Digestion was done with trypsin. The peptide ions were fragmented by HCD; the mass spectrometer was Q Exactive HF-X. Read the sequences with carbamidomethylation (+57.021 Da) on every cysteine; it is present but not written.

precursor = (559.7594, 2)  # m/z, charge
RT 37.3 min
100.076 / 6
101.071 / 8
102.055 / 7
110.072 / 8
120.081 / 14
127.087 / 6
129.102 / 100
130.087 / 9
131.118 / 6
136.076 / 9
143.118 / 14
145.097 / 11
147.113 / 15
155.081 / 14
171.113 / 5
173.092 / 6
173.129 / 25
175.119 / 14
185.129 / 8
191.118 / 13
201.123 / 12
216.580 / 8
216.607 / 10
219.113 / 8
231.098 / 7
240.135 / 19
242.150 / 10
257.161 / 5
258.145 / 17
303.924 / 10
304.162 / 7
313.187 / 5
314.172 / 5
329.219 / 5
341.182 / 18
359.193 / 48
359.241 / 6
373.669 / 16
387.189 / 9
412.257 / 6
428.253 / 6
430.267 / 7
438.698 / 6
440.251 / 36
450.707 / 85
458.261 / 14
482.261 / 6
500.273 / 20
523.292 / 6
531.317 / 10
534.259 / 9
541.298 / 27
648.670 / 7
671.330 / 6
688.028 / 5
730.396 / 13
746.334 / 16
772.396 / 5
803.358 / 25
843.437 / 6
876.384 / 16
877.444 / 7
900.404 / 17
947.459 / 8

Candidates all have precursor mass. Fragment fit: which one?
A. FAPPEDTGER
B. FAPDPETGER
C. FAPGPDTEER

C

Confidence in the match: high, 99%
Explained peaks: y1 at 175.119 | y2 at 304.162 | y4 at 534.259 | y6 at 746.334 | y6^2+ at 373.669 | y7 at 803.358 | y8 at 900.404 | y8^2+ at 450.707 | b2 at 219.113 | a2 at 191.118 | immonium E at 102.055 | immonium F at 120.081